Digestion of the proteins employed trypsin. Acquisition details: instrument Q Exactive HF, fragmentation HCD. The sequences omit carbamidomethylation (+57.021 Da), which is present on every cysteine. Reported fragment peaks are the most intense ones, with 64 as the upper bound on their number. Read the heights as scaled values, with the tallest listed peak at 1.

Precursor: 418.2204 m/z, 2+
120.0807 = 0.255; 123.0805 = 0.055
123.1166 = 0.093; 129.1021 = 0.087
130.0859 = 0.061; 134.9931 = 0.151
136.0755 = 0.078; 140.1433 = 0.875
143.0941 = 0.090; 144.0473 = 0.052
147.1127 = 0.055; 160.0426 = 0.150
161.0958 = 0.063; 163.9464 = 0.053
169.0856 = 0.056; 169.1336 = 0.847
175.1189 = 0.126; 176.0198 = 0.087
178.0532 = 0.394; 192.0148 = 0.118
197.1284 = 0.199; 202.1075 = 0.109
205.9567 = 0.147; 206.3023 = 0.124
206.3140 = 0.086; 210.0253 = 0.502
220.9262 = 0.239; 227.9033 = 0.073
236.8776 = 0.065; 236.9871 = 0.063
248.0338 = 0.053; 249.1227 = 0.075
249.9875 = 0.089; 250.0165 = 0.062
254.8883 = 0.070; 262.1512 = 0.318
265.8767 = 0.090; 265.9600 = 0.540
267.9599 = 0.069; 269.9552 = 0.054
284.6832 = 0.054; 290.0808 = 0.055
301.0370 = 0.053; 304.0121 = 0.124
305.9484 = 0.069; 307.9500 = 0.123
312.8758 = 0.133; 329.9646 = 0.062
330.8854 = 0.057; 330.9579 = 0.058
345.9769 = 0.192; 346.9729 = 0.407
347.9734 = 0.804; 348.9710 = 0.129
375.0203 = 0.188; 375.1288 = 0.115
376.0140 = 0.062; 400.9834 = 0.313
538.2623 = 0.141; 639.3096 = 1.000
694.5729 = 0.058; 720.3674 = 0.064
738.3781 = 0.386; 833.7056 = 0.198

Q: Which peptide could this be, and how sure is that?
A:
#1 PVTFESR: almost certain

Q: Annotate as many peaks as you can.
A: imm. F at 120.0807, a2+ at 169.1336, y1+ at 175.1189, b2+ at 197.1284, y2+ at 262.1512, y4+ at 538.2623, y5+ at 639.3096, y6-H2O+ at 720.3674, y6+ at 738.3781

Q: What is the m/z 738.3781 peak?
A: At m/z 738.3781 the ion is y6+, which denotes the last 6 residues (VTFESR), charge 1+.

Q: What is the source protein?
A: Heat shock protein beta-1 (HSPB1, P04792), residues 182 to 188.

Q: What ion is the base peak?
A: The signal at m/z 639.3096 is annotated y5+: the last 5 residues (TFESR), charge 1+.

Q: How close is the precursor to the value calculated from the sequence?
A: Using the theoretical m/z of 418.2191, one obtains an error of +3.2 ppm.